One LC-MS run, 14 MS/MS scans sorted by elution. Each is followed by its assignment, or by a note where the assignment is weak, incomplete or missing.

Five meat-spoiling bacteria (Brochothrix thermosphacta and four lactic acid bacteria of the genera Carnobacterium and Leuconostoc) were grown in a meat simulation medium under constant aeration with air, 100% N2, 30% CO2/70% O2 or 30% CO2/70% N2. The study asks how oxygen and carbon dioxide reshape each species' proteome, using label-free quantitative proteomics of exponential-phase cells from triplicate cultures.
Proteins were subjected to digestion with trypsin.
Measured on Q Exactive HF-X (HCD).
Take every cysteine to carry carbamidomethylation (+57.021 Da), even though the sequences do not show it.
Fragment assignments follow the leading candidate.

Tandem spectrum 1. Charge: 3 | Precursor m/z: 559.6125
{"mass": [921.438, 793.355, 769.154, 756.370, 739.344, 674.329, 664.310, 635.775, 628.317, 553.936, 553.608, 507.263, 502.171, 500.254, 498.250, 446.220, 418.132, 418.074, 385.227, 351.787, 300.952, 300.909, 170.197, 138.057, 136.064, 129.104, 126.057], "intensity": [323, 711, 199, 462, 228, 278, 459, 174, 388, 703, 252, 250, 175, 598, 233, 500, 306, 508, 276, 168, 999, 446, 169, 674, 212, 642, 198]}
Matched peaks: 664.310 (y5+), 793.355 (y6+ +E), 921.438 (y7+ +K), 385.227 (b3+ +RID), 500.254 (b4+ +D), 628.317 (b5+ +Q), 756.370 (b6+ +Q), 507.263 (b8++ +KE), 446.220 (y3-H2O+), 739.344 (b6-NH3+), 498.250 (b8-H2O++), 553.608 (p-H2O+++), 553.936 (p-NH3+++)
Interpretation: RIDDQQKEEAW(ox)SR
Match confidence: 70%
Also possible: something else - 30%

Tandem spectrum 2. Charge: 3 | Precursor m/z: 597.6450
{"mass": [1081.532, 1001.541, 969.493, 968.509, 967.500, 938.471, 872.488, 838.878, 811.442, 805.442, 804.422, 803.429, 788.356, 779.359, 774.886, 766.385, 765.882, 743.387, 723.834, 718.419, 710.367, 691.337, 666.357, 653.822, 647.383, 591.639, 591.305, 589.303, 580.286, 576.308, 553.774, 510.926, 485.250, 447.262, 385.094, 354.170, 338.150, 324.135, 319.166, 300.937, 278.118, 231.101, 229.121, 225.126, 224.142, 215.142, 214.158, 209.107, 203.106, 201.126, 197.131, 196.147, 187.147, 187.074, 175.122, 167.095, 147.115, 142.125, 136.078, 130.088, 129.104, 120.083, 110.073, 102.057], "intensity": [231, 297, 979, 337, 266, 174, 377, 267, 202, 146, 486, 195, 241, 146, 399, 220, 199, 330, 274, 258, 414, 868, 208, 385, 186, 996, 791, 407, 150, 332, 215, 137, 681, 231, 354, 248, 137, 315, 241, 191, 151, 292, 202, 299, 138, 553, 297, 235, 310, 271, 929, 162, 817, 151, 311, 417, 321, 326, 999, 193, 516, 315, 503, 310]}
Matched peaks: 175.122 (y1+ +R), 743.387 (y6+), 969.493 (y8+ +PE), 485.250 (y8++), 553.774 (y9++ +H), 589.303 (y10++ +A), 653.822 (y11++ +E), 710.367 (y12++ +L), 774.886 (y13++ +E), 580.286 (y10-H2O++), 765.882 (y13-H2O++), 766.385 (y13-NH3++), 224.142 (b2-H2O+), 225.126 (b2-NH3+), 354.170 (b3-NH3+), 666.357 (b6-H2O+), 803.429 (b7-H2O+), 214.158 (a2+), 591.305 (p-H2O+++), 591.639 (p-NH3+++), 278.118 (int. GGY), 338.150 (int. EAH), 102.057 (imm(E)), 110.073 (imm(H)), 136.078 (imm(Y))
Interpretation: QLELEAHPEGGYYKR with an M+1 precursor
Match confidence: 99%
Also possible: none
PTMs: none | Matched intensity: 44%

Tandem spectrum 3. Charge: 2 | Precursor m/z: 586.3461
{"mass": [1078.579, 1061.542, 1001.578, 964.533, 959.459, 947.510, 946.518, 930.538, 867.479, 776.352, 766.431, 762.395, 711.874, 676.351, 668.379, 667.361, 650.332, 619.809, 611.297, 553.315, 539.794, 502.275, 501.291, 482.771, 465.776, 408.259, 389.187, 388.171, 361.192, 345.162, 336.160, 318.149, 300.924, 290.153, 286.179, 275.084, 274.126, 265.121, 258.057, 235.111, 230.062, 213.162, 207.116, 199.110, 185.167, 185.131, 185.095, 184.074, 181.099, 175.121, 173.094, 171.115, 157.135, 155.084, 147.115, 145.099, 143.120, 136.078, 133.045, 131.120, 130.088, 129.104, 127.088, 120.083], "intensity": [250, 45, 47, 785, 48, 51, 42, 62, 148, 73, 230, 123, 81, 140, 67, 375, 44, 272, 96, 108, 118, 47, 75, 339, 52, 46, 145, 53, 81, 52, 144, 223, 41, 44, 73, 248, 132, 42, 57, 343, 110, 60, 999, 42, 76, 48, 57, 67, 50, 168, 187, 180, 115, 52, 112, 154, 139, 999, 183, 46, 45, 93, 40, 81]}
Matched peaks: 147.115 (y1+ +K), 408.259 (y7++), 930.538 (y8+ +N(deam)), 465.776 (y8++), 1001.578 (y9+ +A), 501.291 (y9++), 171.115 (b2+ +GL), 129.104 (y1-H2O+), 130.088 (y1-NH3+), 143.120 (a2+)
Interpretation: GLAN(deam)NKVDVIK
Match confidence: 50%
Also possible: GLANN(deam)KVDVIK - 5%; something else - 45%
Localization is not certain.

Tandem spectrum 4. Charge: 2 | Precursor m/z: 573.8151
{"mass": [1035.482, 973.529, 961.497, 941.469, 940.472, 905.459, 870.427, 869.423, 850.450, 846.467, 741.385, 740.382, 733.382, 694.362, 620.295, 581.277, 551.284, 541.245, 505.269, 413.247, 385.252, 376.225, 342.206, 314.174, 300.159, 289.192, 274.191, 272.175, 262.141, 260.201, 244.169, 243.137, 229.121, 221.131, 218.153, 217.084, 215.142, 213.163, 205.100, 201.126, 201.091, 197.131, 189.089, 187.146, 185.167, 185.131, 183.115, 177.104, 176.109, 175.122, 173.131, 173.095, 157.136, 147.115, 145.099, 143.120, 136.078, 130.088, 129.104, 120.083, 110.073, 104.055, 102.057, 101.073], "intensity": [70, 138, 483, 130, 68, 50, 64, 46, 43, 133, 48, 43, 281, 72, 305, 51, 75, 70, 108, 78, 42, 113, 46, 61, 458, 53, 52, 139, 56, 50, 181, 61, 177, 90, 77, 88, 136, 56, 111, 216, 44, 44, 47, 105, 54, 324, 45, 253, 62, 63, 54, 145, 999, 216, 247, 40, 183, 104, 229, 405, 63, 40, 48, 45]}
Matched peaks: 147.115 (y1+ +K), 218.153 (y2+ +A), 289.192 (y3+ +A), 376.225 (y4+ +S), 505.269 (y5+ +E), 620.295 (y6+ +D), 733.382 (y7+ +I), 846.467 (y8+ +L), 961.497 (y9+ +D), 185.131 (b2+ +AI), 300.159 (b3+ +D), 413.247 (b4+ +L), 129.104 (y1-H2O+), 130.088 (y1-NH3+), 201.126 (y2-NH3+), 157.136 (a2+), 385.252 (a4+), 189.089 (int. ES-CO), 217.084 (int. ES), 229.121 (int. ID), 342.206 (int. IDL), 102.057 (imm(E))
Interpretation: AIDLIDESAAK with an M+1 precursor
Match confidence: 99%
Also possible: none
PTMs: none | Matched intensity: 55%

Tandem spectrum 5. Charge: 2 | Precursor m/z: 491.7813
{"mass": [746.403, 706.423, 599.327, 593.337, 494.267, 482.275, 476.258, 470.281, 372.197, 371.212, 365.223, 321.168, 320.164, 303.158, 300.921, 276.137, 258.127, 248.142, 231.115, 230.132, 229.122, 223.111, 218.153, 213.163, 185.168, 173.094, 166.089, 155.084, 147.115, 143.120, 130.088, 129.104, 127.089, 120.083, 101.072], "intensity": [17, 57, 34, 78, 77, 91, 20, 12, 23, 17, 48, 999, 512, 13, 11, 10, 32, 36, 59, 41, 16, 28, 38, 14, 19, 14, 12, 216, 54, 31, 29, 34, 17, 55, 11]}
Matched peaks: 147.115 (y1+ +K), 218.153 (y2+ +A), 365.223 (y3+ +F), 494.267 (y4+ +E), 593.337 (y5+ +V), 706.423 (y6+ +L), 276.137 (b2+ +QF), 129.104 (y1-H2O+), 130.088 (y1-NH3+), 476.258 (y4-H2O+), 258.127 (b2-H2O+), 371.212 (b3-H2O+), 372.197 (b3-NH3+), 470.281 (b4-H2O+), 599.327 (b5-H2O+), 746.403 (b6-H2O+), 101.072 (a1+), 248.142 (a2+), 482.275 (p-H2O++), 120.083 (imm(F))
Interpretation: QFLVEFAK with an M+1 precursor
Match confidence: 99%
Also possible: none
PTMs: none | Matched intensity: 28%

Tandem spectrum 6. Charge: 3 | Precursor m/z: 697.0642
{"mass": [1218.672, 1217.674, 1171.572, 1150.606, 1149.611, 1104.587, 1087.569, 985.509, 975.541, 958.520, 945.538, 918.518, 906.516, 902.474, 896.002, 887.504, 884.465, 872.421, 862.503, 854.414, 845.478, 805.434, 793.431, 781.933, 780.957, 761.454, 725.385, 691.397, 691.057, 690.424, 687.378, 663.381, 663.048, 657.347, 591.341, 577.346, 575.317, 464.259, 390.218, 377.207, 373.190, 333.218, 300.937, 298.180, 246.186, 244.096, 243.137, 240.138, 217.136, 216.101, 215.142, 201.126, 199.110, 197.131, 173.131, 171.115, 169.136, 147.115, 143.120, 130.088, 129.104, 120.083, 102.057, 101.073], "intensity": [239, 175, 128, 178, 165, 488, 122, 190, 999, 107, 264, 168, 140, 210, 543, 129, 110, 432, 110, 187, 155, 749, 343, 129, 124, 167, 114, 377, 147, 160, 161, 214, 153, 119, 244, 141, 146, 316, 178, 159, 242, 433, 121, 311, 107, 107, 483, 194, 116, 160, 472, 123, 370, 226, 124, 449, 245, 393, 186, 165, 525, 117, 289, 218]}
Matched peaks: 147.115 (y1+ +K), 377.207 (y3+ +TE), 591.341 (y5+ +TL), 761.454 (y7+ +AV), 862.503 (y8+ +T), 1218.672 (y11+ +LEN), 780.957 (y14++ +TLK), 845.478 (y15++ +E), 896.002 (y16++ +T), 945.538 (y17++ +V), 663.048 (y18+++ +P), 199.110 (b2+ +TP), 298.180 (b3+ +V), 129.104 (y1-H2O+), 130.088 (y1-NH3+), 1087.569 (y10-H2O+), 171.115 (a2+), 691.057 (p-NH3+++), 102.057 (imm(E)), 663.381 (y18+++ 13C), 691.397 (p-NH3+++ 13C)
Interpretation: TPVTETLKLENTAVTLTEK with an M+1 precursor
Match confidence: 99%
Also possible: none
PTMs: none | Matched intensity: 35%

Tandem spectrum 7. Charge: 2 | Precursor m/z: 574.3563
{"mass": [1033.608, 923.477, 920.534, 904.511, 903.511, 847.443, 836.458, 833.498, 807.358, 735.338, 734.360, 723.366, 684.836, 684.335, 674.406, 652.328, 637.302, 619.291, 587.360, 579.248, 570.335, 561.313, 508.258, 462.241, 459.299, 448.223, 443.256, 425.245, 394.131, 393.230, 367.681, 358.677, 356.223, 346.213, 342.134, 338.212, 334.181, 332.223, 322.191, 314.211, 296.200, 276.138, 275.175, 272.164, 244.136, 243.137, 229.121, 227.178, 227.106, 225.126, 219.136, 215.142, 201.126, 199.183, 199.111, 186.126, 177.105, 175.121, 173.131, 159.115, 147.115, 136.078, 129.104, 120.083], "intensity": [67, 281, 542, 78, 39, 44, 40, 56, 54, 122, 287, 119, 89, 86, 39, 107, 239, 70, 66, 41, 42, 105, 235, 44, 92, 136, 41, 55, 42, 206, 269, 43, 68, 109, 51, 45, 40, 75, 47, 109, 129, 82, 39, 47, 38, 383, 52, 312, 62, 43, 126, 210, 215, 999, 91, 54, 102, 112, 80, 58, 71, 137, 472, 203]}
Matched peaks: 147.115 (y1+ +K), 275.175 (y2+ +Q), 346.213 (y3+ +A), 459.299 (y4+ +L), 587.360 (y5+ +Q), 833.498 (y7+ +VF), 920.534 (y8+ +S), 1033.608 (y9+ +I), 227.178 (b2+ +II), 314.211 (b3+ +S), 129.104 (y1-H2O+), 570.335 (y5-NH3+), 903.511 (y8-NH3+), 296.200 (b3-H2O+), 199.183 (a2+), 334.181 (int. SVF), 462.241 (int. SVFQ), 120.083 (imm(F)), 904.511 (y8-NH3+ 13C)
Interpretation: IISVFQLAQK with an M+1 precursor
Match confidence: 99%
Also possible: none
PTMs: none | Matched intensity: 42%

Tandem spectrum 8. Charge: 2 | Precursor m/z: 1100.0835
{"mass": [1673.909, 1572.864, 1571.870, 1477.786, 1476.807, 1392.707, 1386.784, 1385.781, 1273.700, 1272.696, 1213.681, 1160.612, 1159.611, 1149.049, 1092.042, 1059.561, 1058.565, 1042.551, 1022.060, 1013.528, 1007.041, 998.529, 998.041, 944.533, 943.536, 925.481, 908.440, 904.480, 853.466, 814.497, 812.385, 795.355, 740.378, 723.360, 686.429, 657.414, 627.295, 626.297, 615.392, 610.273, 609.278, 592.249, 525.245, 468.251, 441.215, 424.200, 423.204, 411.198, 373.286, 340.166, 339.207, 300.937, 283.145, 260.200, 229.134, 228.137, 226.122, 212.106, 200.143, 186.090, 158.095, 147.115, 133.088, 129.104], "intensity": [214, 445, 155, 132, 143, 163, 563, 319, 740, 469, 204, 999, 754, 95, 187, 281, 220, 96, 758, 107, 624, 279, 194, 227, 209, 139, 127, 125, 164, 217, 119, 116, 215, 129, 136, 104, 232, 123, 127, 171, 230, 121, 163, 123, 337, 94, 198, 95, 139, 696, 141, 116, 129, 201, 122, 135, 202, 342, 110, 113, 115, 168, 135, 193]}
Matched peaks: 147.115 (y1+ +K), 260.200 (y2+ +L), 373.286 (y3+ +I), 615.392 (y5+ +NQ), 686.429 (y6+ +A), 814.497 (y8+ +GA), 943.536 (y9+ +E), 1058.565 (y10+ +D), 1159.611 (y11+ +T), 1272.696 (y12+ +I), 1385.781 (y13+ +L), 1571.870 (y14+ +W), 186.090 (b2+ +NA), 283.145 (b3+ +P), 525.245 (b5+ +NQ), 626.297 (b6+ +T), 812.385 (b7+ +W), 129.104 (y1-H2O+), 795.355 (b7-NH3+), 908.440 (b8-NH3+), 158.095 (a2+), 340.166 (int. PNQ), 441.215 (int. PNQT), 627.295 (int. PNQTW), 740.378 (int. PNQTWL), 944.533 (y9+ 13C), 1059.561 (y10+ 13C), 1160.612 (y11+ 13C), 1273.700 (y12+ 13C), 1386.784 (y13+ 13C), 1572.864 (y14+ 13C)
Interpretation: NAPNQTWLITDEGAANQILK with an M+2 precursor
Match confidence: 99%
Also possible: none
PTMs: none | Matched intensity: 59%

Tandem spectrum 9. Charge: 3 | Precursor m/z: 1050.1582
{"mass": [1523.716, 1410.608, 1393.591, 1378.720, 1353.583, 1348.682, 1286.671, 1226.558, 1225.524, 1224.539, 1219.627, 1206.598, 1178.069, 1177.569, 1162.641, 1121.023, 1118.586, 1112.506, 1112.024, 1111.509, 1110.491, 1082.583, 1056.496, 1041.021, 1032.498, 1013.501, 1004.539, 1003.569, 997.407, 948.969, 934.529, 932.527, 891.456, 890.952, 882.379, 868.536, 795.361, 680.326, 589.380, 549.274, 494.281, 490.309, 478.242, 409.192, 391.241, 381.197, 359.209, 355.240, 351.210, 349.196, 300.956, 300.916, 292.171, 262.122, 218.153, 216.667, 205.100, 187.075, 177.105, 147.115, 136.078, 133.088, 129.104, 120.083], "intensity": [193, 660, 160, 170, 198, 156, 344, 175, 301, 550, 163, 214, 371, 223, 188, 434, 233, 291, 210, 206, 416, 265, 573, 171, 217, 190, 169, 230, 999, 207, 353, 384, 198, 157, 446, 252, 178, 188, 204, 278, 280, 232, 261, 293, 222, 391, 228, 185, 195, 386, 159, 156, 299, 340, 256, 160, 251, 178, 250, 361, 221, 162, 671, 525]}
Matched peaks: 147.115 (y1+ +K), 218.153 (y2+ +A), 349.196 (y3+ +M), 478.242 (y4+ +E), 549.274 (y5+ +A), 680.326 (y6+ +M), 795.361 (y7+ +D), 882.379 (y8+ +S), 997.407 (y9+ +D), 1110.491 (y10+ +L), 1224.539 (y11+ +N), 1353.583 (y12+ +E), 1410.608 (y13+ +G), 1523.716 (y14+ +L), 292.171 (b2+ +YK), 391.241 (b3+ +V), 490.309 (b4+ +V), 589.380 (b5+ +V), 932.527 (b8+ +DDI), 1003.569 (b9+ +A), 1118.586 (b10+ +D), 1219.627 (b11+ +T), 1348.682 (b12+ +E), 129.104 (y1-H2O+), 1393.591 (y13-NH3+), 136.078 (imm(Y))
Interpretation: YKVVVDDIADTEEM(ox)LGENLDSDMAEMAK with an M+1 precursor
Match confidence: 99%
Also possible: none
PTMs: oxidation on M14 | Matched intensity: 47%

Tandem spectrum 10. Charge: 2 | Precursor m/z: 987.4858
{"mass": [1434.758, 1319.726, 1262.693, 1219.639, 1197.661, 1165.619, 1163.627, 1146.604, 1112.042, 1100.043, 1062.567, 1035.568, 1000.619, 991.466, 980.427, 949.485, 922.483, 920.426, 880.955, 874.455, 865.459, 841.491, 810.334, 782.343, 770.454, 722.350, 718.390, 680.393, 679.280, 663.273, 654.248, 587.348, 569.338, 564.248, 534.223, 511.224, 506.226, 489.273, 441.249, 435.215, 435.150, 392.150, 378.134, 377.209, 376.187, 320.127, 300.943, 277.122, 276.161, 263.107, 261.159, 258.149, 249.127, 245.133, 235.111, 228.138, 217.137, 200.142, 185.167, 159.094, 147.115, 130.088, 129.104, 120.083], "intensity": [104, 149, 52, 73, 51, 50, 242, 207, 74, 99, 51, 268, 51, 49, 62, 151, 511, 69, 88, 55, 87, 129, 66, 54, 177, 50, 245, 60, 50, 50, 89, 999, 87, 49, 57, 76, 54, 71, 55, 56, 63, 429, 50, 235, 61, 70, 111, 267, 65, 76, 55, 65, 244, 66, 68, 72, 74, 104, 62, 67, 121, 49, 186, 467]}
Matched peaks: 147.115 (y1+ +K), 276.161 (y2+ +E), 377.209 (y3+ +T), 587.348 (y5+ +PL), 718.390 (y6+ +M), 865.459 (y7+ +F), 922.483 (y8+ +G), 1035.568 (y9+ +L), 1163.627 (y10+ +Q), 1262.693 (y11+ +V), 1319.726 (y12+ +G), 1434.758 (y13+ +D), 277.122 (b2+ +FE), 392.150 (b3+ +D), 654.248 (b5+ +FD), 810.334 (b7+ +GV), 129.104 (y1-H2O+), 130.088 (y1-NH3+), 258.149 (y2-H2O+), 569.338 (y5-H2O+), 1146.604 (y10-NH3+), 249.127 (a2+), 782.343 (a7+), 200.142 (int. VQ-CO), 228.138 (int. VQ), 235.111 (int. DF-CO), 263.107 (int. DF), 320.127 (int. FDG), 378.134 (int. DFD), 120.083 (imm(F))
Interpretation: FEDFDGVQLGFMPLTEK with an M+1 precursor
Match confidence: 99%
Also possible: none
PTMs: none | Matched intensity: 70%

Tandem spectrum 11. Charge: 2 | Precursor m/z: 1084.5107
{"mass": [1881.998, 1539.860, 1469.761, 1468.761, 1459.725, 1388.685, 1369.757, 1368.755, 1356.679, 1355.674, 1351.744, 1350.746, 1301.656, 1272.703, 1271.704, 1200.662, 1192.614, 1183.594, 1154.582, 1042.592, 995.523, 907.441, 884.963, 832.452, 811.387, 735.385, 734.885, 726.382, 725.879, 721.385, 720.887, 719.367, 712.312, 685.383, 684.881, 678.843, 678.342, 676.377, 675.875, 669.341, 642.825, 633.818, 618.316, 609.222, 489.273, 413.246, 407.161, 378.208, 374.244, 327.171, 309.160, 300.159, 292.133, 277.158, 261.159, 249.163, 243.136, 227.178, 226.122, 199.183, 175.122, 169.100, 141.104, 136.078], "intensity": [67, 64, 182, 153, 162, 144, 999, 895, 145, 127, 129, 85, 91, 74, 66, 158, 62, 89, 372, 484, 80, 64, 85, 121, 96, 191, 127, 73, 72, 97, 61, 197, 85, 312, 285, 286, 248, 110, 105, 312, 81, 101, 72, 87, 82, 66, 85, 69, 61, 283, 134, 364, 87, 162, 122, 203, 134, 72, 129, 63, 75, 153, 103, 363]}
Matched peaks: 175.122 (y1+ +R), 712.312 (y5+), 811.387 (y6+ +V), 1154.582 (y9+ +PFV), 1301.656 (y10+ +F), 1388.685 (y11+ +S), 1459.725 (y12+ +A), 609.222 (b5+), 136.078 (imm(Y))
Interpretation: SDYQDVASFPFVVMYQDR with an M+1 precursor
Match confidence: 90%
Also possible: none
PTMs: none | Matched intensity: 14%

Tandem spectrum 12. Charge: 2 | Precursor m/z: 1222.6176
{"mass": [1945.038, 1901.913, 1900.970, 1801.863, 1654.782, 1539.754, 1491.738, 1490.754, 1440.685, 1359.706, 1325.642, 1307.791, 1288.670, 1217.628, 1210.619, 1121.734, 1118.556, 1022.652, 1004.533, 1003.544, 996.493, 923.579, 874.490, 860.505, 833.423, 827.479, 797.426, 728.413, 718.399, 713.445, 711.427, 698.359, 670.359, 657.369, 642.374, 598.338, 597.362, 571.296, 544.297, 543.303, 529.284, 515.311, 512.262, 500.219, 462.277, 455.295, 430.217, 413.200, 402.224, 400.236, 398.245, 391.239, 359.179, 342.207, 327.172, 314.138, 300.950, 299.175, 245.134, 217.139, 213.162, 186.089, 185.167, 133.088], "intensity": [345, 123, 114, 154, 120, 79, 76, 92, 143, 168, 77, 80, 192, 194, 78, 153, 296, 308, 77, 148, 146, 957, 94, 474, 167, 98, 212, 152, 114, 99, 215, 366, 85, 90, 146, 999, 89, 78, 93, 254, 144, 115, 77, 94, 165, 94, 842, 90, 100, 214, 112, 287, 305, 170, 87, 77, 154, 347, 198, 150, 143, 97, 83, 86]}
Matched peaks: 391.239 (y3+ +PFK), 462.277 (y4+ +A), 718.399 (y6+ +QQ), 833.423 (y7+ +D), 996.493 (y8+ +Y), 1210.619 (y10+ +TL), 1325.642 (y11+ +D), 1440.685 (y12+ +D), 1539.754 (y13+ +V), 1654.782 (y14+ +D), 1801.863 (y15+ +F), 245.134 (b2+ +MI), 359.179 (b3+ +N), 430.217 (b4+ +A), 543.303 (b5+ +I), 642.374 (b6+ +V), 1003.544 (b9+ +FDV), 217.139 (a2+), 402.224 (a4+), 515.311 (a5+), 299.175 (int. INA), 398.245 (int. NAIV)
Interpretation: MINAIVFDVDDTLYDQQAPFK with an M+1 precursor
Match confidence: 99%
Also possible: none
PTMs: none | Matched intensity: 35%

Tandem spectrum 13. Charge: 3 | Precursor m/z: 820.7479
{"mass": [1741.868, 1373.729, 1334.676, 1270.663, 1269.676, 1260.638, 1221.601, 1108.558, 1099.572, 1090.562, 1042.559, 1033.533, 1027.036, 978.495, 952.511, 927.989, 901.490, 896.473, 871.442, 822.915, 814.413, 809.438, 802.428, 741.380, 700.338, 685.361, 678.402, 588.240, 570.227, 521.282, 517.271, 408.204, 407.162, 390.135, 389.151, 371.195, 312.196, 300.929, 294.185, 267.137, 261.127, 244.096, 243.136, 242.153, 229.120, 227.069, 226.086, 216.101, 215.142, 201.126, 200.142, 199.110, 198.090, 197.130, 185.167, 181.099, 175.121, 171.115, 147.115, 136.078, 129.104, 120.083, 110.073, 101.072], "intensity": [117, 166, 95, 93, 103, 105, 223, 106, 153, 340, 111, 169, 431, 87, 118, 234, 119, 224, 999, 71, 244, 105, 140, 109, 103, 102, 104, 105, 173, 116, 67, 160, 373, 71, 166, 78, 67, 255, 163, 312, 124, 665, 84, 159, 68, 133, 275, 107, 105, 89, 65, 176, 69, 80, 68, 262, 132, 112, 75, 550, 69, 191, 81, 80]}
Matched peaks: 175.121 (y1+ +R), 678.402 (y6+), 809.438 (y7+ +M), 896.473 (y8+ +S), 1033.533 (y9+ +H), 517.271 (y9++), 1090.562 (y10+ +G), 1221.601 (y11+ +M), 1334.676 (y12+ +L), 741.380 (y13++ +F), 822.915 (y14++ +Y), 1741.868 (y15+ +P), 871.442 (y15++), 927.989 (y16++ +L), 978.495 (y17++ +T), 1027.036 (y18++ +P), 1108.558 (y19++ +Y), 244.096 (b2+ +QD), 407.162 (b3+ +Y), 1099.572 (y19-H2O++), 226.086 (b2-H2O+), 227.069 (b2-NH3+), 389.151 (b3-H2O+), 390.135 (b3-NH3+), 588.240 (b5-NH3+), 700.338 (b6-H2O+), 101.072 (a1+), 216.101 (a2+), 814.413 (p-H2O+++), 171.115 (int. PT-CO), 181.099 (int. PT-H2O), 197.130 (int. TL-H2O), 199.110 (int. PT), 215.142 (int. TL), 261.127 (int. YP), 294.185 (int. PTL-H2O), 312.196 (int. PTL), 521.282 (int. LPYF), 110.073 (imm(H)), 120.083 (imm(F)), 136.078 (imm(Y))
Interpretation: QDYPTLPYFLMGHSMGSFIVR with an M+1 precursor
Match confidence: 99%
Also possible: none
PTMs: none | Matched intensity: 74%

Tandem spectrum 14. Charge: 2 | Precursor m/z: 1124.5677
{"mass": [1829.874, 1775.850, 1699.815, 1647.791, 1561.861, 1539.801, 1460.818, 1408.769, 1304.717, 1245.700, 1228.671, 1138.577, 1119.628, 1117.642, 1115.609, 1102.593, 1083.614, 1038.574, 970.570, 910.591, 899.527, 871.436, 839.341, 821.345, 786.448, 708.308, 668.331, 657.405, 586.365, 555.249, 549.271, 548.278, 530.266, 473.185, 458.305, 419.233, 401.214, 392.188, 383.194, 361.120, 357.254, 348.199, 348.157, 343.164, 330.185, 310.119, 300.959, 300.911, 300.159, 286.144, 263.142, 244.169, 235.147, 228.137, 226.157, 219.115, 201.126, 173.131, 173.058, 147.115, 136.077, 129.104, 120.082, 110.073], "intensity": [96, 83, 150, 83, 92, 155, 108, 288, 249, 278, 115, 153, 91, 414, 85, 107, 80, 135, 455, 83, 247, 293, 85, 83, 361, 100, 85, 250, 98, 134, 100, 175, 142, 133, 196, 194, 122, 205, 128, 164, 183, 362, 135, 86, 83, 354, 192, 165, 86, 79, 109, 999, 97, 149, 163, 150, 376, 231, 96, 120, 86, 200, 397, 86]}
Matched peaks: 147.115 (y1+ +K), 244.169 (y2+ +P), 357.254 (y3+ +L), 458.305 (y4+ +T), 586.365 (y5+ +Q), 657.405 (y6+ +A), 786.448 (y7+ +E), 899.527 (y8+ +I), 970.570 (y9+ +A), 1117.642 (y10+ +F), 1245.700 (y11+ +Q), 1408.769 (y12+ +Y), 1539.801 (y13+ +M), 1699.815 (y14+ +C), 201.126 (b2+ +SL), 348.199 (b3+ +F), 419.233 (b4+ +A), 548.278 (b5+ +E), 708.308 (b6+ +C), 839.341 (b7+ +M), 129.104 (y1-H2O+), 226.157 (y2-H2O+), 1228.671 (y11-NH3+), 330.185 (b3-H2O+), 530.266 (b5-H2O+), 821.345 (b7-H2O+), 173.131 (a2+), 219.115 (int. FA), 348.157 (int. FAE), 361.120 (int. AEC), 120.082 (imm(F)), 136.077 (imm(Y))
Interpretation: SLFAECMYQFAIEAQTLPK with an M+1 precursor
Match confidence: 99%
Also possible: none
PTMs: only the fixed ones | Matched intensity: 64%